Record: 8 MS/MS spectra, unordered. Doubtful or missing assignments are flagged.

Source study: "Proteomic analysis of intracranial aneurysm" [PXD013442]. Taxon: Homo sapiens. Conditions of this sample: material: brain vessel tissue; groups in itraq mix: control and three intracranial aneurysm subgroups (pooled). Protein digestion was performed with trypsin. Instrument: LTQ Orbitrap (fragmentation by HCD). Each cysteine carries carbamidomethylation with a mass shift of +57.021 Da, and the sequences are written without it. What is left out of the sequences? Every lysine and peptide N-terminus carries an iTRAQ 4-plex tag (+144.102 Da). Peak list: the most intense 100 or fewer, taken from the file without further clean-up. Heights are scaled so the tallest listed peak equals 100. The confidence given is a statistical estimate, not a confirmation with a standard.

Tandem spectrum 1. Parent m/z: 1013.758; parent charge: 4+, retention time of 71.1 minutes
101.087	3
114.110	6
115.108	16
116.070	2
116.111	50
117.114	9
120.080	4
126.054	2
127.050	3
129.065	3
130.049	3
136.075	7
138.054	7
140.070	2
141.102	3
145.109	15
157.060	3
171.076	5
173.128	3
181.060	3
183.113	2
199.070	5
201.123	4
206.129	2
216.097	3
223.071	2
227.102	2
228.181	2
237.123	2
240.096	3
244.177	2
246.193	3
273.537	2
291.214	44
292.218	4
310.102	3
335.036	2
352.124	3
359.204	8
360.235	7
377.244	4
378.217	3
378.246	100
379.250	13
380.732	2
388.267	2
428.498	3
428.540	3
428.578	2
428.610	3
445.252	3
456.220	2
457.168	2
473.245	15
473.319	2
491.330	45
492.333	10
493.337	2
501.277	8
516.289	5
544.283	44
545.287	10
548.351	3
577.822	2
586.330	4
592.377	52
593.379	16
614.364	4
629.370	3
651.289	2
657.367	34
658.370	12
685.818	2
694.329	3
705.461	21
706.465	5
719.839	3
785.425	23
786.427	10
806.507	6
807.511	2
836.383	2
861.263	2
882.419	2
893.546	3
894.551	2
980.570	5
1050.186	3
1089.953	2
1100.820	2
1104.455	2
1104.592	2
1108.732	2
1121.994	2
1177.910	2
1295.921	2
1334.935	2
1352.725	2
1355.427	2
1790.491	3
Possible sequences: {"VDNALQSGNSQESVTEQDSKDSTYSLSSTLTLSK": "fairly confident"}
Calculated mass: 4051.0082 Da
Residues whose order the peaks leave open: S7-L26
Fragment ions: 291.214 y1, 378.246 y2, 491.330 y3, 592.377 y4, 705.461 y5, 806.507 y6, 893.546 y7, 980.570 y8, 244.177 b1, 359.204 b2, 473.245 b3, 544.283 b4, 657.367 b5, 785.425 b6, 360.235 y2-H2O, 473.319 y3-H2O, 456.220 b3-NH3, 445.252 a3, 516.289 a4, 629.370 a5, 173.128 internal-VT-CO, 183.113 internal-VT-H2O, 201.123 internal-VT, 216.097 internal-QS, 136.075 Y immonium, 145.109 whole tag, 114.110 reporter, 115.108 reporter, 116.111 reporter, 117.114 reporter, 292.218 y1 iso1, 379.250 y2 iso1, 492.333 y3 iso1, 493.337 y3 iso2, 545.287 b4 iso1, 593.379 y4 iso1, 658.370 b5 iso1, 706.465 y5 iso1, 786.427 b6 iso1, 807.511 y6 iso1, 894.551 y7 iso1

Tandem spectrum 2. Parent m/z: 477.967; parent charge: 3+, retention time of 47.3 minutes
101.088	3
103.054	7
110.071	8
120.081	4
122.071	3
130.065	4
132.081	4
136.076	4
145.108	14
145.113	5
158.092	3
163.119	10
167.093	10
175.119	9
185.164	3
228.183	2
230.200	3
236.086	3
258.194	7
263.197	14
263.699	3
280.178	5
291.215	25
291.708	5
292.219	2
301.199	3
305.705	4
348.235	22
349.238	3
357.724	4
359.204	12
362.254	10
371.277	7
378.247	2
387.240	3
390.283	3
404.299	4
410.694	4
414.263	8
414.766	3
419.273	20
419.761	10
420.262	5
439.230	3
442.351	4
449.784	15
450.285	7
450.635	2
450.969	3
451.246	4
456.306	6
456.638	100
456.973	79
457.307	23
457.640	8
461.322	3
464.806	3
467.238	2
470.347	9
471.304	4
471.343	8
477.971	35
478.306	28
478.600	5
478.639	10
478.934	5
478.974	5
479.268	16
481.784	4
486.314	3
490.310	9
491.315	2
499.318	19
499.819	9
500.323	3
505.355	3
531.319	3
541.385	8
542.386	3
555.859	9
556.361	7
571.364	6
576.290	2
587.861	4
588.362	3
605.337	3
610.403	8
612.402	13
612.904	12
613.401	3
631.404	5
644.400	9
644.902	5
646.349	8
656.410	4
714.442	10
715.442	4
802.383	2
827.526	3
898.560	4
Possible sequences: {"LIVALM(+15.99)KPSR": "fairly confident"}
Calculated mass: 1430.8887 Da
Residues whose order the peaks leave open: L5-M6, P8-S9
Fragment ions: 175.119 y1, 359.204 y3, 631.404 y4, 481.784 y7^2, 531.319 y8^2, 587.861 y9^2, 258.194 b1, 371.277 b2, 470.347 b3, 541.385 b4, 158.092 y1-NH3, 714.442 y5-CH4SO, 827.526 y6-CH4SO, 898.560 y7-CH4SO, 449.784 y7-CH4SO^2, 499.318 y8-CH4SO^2, 555.859 y9-CH4SO^2, 230.200 a1, 442.351 a3, 456.638 precursor-CH4SO^3, 477.971 precursor^3, 450.285 y7-CH4SO^2 iso1, 456.973 precursor-CH4SO^3 iso1, 457.307 precursor-CH4SO^3 iso2, 457.640 precursor-CH4SO^3 iso3, 478.306 precursor^3 iso1, 478.639 precursor^3 iso2, 478.974 precursor^3 iso3, 499.819 y8-CH4SO^2 iso1, 500.323 y8-CH4SO^2 iso2, 542.386 b4 iso1, 556.361 y9-CH4SO^2 iso1, 588.362 y9^2 iso1, 715.442 y5-CH4SO iso1

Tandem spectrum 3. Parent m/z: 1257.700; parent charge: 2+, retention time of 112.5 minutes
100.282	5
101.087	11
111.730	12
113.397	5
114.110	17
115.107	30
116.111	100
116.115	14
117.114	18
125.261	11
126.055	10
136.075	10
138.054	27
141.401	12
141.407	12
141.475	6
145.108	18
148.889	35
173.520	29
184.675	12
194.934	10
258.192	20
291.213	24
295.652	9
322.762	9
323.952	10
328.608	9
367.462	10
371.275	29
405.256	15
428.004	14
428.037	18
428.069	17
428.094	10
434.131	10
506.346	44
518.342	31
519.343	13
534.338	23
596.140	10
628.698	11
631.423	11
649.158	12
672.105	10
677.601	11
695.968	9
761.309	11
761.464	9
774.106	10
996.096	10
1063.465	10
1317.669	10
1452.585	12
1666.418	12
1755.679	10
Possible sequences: {"LLYPADTPVGNDQLLEILNK": "fairly confident"}
Calculated mass: 2513.3985 Da
Residues whose order the peaks leave open: P4-E16
Fragment ions: 291.213 y1, 405.256 y2, 518.342 y3, 631.423 y4, 258.192 b1, 371.275 b2, 534.338 b3, 506.346 a3, 136.075 Y immonium, 145.108 whole tag, 114.110 reporter, 115.107 reporter, 116.111 reporter, 116.115 reporter, 117.114 reporter, 519.343 y3 iso1

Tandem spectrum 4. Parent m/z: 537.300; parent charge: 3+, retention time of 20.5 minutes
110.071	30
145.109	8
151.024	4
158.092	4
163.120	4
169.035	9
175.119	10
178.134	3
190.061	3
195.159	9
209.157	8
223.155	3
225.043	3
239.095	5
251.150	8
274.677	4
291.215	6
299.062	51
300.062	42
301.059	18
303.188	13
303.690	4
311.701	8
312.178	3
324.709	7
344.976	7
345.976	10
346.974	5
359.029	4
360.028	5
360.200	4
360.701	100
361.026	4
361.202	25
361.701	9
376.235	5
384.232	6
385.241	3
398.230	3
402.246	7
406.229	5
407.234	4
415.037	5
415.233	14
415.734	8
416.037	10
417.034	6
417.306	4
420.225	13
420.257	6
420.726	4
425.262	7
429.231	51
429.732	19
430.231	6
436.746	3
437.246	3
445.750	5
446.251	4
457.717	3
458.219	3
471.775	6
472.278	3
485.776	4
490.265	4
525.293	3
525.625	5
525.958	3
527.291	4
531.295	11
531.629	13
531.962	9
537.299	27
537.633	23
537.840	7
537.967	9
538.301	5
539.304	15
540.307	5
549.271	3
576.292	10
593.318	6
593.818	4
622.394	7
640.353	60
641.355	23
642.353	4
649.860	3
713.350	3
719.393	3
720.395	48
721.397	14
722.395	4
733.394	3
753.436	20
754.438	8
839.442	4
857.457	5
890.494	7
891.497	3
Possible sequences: {"KMGDHLTNLHR": "confident"}
Calculated mass: 1608.8762 Da
Residues whose order the peaks leave open: none
Fragment ions: 175.119 y1, 312.178 y2, 425.262 y3, 539.304 y4, 640.353 y5, 753.436 y6, 890.494 y7, 445.750 y7^2, 417.306 b1, 209.157 b1^2, 274.677 b2^2, 303.188 b3^2, 720.395 b4, 360.701 b4^2, 857.457 b5, 429.231 b5^2, 485.776 b6^2, 593.318 b8^2, 649.860 b9^2, 158.092 y1-NH3, 436.746 y7-H2O^2, 839.442 b5-H2O, 420.225 b5-H2O^2, 527.291 b7-H2O^2, 531.295 precursor-H2O^3, 531.629 precursor-NH3^3, 537.299 precursor^3, 223.155 internal-HL-CO, 251.150 internal-HL, 110.071 H immonium, 145.109 whole tag, 303.690 b3^2 iso1, 361.202 b4^2 iso1, 361.701 b4^2 iso2, 420.726 b5-H2O^2 iso1, 429.732 b5^2 iso1, 430.231 b5^2 iso2, 437.246 y7-H2O^2 iso1, 446.251 y7^2 iso1, 531.962 precursor-NH3^3 iso1, 537.633 precursor^3 iso1, 537.967 precursor^3 iso2, 538.301 precursor^3 iso3, 540.307 y4 iso1, 593.818 b8^2 iso1, 641.355 y5 iso1, 642.353 y5 iso2, 721.397 b4 iso1, 722.395 b4 iso2, 754.438 y6 iso1, 891.497 y7 iso1

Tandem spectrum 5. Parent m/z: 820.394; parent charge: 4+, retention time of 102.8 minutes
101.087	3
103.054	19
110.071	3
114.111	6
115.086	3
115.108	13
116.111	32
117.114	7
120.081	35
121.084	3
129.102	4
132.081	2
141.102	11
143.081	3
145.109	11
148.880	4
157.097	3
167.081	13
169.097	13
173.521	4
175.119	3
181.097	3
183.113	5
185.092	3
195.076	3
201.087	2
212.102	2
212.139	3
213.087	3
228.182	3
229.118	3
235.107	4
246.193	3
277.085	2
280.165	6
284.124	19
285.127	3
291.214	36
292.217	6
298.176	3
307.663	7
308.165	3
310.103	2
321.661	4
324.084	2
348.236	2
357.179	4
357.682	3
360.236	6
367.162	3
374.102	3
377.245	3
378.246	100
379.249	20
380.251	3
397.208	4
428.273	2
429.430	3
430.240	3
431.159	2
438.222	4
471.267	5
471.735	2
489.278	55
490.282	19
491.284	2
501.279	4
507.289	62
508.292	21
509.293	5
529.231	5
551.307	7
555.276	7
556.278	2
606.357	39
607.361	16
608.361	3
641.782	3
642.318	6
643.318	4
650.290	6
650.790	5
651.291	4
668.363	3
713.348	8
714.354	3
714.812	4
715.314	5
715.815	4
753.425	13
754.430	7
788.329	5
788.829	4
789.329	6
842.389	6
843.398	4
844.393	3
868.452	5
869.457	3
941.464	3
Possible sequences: {"SHCIAEVENDEM(+15.99)PADLPSLAADFVESK": "confident"}
Calculated mass: 3277.5362 Da
Residues whose order the peaks leave open: S1-C3, E8-D10, P13-A21
Fragment ions: 291.214 y1, 378.246 y2, 507.289 y3, 606.357 y4, 753.425 y5, 868.452 y6, 529.231 b3, 642.318 b4, 321.661 b4^2, 713.348 b5, 357.179 b5^2, 842.389 b6, 941.464 b7, 650.290 b10^2, 714.812 b11^2, 788.329 b12^2, 360.236 y2-H2O, 489.278 y3-H2O, 641.782 b10-NH3^2, 115.086 internal-AA-CO, 141.102 internal-PA-CO, 143.081 internal-AA, 157.097 internal-PS-CO, 167.081 internal-PS-H2O, 169.097 internal-PA, 185.092 internal-PS, 201.087 internal-AE, 229.118 internal-EV, 277.085 internal-EM(+15.99), 280.165 internal-LPS-H2O, 284.124 internal-PAD, 298.176 internal-LPS, 397.208 internal-PADL, 431.159 internal-M(+15.99)PAD, 555.276 internal-PSLAAD, 110.071 H immonium, 120.081 F immonium, 145.109 whole tag, 114.111 reporter, 115.108 reporter, 116.111 reporter, 117.114 reporter, 121.084 F immonium iso1, 285.127 internal-PAD iso1, 292.217 y1 iso1, 357.682 b5^2 iso1, 379.249 y2 iso1, 380.251 y2 iso2, 490.282 y3-H2O iso1, 491.284 y3-H2O iso2, 508.292 y3 iso1, 509.293 y3 iso2, 556.278 internal-PSLAAD iso1, 607.361 y4 iso1, 608.361 y4 iso2, 643.318 b4 iso1, 650.790 b10^2 iso1, 651.291 b10^2 iso2, 714.354 b5 iso1, 715.314 b11^2 iso1, 715.815 b11^2 iso2, 754.430 y5 iso1, 788.829 b12^2 iso1, 789.329 b12^2 iso2, 843.398 b6 iso1, 869.457 y6 iso1

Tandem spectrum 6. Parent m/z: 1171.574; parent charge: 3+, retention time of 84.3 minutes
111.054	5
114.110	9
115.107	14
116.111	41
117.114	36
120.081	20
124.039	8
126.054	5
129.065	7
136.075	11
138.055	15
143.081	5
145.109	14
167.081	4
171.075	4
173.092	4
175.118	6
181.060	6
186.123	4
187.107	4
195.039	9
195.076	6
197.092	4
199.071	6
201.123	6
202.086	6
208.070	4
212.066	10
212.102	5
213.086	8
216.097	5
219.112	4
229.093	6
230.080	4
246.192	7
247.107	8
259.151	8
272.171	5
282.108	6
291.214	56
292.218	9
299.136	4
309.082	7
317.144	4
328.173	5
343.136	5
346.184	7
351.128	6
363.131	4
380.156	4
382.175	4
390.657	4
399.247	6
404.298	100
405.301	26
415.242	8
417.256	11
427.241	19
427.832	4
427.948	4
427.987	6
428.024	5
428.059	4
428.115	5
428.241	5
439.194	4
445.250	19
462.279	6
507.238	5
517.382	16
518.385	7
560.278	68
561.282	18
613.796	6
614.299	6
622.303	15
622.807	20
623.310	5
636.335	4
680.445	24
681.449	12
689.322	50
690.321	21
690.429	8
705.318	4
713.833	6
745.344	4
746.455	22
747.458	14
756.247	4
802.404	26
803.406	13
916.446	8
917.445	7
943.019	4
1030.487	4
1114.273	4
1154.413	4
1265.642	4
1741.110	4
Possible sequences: no peptide assigned

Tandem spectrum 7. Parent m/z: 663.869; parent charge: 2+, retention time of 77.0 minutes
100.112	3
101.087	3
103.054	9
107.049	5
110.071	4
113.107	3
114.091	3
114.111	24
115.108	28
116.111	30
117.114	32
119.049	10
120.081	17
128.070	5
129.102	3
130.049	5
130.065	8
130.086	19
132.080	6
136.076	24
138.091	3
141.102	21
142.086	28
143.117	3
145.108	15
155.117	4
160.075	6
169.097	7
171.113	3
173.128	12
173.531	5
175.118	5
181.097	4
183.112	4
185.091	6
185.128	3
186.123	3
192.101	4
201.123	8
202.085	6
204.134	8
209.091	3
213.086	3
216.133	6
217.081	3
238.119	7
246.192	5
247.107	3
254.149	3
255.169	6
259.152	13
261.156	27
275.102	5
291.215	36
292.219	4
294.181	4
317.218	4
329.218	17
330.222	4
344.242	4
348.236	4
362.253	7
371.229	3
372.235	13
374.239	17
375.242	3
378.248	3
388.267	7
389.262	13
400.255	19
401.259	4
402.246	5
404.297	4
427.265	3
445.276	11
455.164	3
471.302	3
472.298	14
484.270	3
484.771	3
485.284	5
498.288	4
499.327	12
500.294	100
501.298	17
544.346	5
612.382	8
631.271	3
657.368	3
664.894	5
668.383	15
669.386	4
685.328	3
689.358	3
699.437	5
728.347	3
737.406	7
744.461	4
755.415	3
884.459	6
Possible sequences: not identified

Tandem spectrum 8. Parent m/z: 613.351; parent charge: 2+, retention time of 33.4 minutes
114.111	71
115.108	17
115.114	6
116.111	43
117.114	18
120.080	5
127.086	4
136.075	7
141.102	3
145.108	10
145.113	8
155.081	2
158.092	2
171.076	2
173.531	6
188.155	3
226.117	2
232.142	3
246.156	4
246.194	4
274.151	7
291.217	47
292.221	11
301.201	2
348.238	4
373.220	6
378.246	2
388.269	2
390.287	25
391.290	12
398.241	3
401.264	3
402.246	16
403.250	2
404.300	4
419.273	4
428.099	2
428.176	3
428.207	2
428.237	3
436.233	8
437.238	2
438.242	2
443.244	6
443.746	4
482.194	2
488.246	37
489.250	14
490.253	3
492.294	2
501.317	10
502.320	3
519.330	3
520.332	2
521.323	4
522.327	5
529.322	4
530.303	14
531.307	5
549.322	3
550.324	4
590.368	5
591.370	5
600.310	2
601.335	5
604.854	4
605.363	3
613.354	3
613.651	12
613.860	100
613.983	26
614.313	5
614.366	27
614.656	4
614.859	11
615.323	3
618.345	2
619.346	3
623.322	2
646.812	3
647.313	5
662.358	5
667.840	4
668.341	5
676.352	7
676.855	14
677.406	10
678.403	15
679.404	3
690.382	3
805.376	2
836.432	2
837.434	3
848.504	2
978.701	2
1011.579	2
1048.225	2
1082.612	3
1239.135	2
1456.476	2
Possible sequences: {"AYSVAEAVK": "doubtful"}
Fragment ions: 291.217 y1, 390.287 y2, 590.368 y4, 836.432 b7, 618.345 b5-H2O, 188.155 a1, 604.854 precursor-NH3^2, 136.075 Y immonium, 114.111 reporter, 115.108 reporter, 115.114 reporter, 116.111 reporter, 117.114 reporter, 292.221 y1 iso1, 391.290 y2 iso1